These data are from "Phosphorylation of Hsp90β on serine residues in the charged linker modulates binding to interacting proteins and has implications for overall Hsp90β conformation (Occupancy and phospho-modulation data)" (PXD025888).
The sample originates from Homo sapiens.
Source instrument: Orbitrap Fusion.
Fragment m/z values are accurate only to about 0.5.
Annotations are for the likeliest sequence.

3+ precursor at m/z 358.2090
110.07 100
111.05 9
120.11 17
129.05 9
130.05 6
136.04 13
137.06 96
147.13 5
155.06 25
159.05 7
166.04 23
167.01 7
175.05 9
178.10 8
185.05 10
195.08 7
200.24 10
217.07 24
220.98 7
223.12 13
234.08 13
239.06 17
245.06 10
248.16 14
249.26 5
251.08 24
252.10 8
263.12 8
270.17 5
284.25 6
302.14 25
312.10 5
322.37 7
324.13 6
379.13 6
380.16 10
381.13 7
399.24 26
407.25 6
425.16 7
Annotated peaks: 155.06 [y1 +K(+8.01)], 302.14 [y2 +F], 399.24 [y3 +P], 200.24 [y3++], 251.08 [b2 +IH], 137.06 [y1-H2O], 223.12 [a2], 110.07 [immonium H], 120.11 [immonium F]
Candidate sequences:
* IHTGEK(+8.01)PFK(+8.01) (strong)
Modified residues: a heavy SILAC label on K6 and a heavy SILAC label on K9
Theoretical neutral mass: 1071.6048 Da
Precursor mass error: +0.4 ppm
Share of listed intensity explained: 54%
Cleavages seen: 4 of 8
Residues the ladder does not order: I1-H2, T3-K6